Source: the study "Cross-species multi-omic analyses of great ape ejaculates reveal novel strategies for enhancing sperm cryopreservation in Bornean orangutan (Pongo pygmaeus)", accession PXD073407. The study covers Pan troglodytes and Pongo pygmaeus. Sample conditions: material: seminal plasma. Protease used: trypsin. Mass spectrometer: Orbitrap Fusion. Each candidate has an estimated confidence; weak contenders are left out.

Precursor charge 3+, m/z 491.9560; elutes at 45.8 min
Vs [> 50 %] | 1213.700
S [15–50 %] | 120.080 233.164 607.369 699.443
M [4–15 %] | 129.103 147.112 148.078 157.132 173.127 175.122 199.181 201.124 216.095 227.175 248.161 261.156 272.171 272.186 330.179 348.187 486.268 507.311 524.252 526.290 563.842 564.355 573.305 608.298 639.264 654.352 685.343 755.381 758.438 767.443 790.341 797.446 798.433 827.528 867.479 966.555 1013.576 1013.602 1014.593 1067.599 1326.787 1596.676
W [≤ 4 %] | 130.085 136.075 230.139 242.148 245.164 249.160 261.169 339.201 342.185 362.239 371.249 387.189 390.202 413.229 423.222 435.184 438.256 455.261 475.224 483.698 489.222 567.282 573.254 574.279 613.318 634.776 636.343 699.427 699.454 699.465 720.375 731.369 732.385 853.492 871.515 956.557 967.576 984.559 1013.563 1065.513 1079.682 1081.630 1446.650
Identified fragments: y1 = 147.11, y2 = 248.16, y6 = 699.44, y7 = 827.53, y8 = 956.56, y9 = 1013.60, y9^2 = 507.31, y10^2 = 563.84, y11 = 1213.70, y11^2 = 607.37, y12 = 1326.79, b2 = 261.16, b3 = 348.19, y1-H2O = 129.10, y1-NH3 = 130.09, b3-H2O = 330.18, a2 = 233.16, internal IL-CO = 199.18, internal IL = 227.18, internal QI = 242.15, internal PQI = 339.20, Imm-F = 120.08
Putative IDs:
  FLSLGEKPQILTK [firm, 99%]
Mods: none
Theoretical neutral mass: 1472.8603 Da
Mass error: -9.6 ppm
Bonds covered: 9 of 12
Precursor neutral mass: 1472.846 Da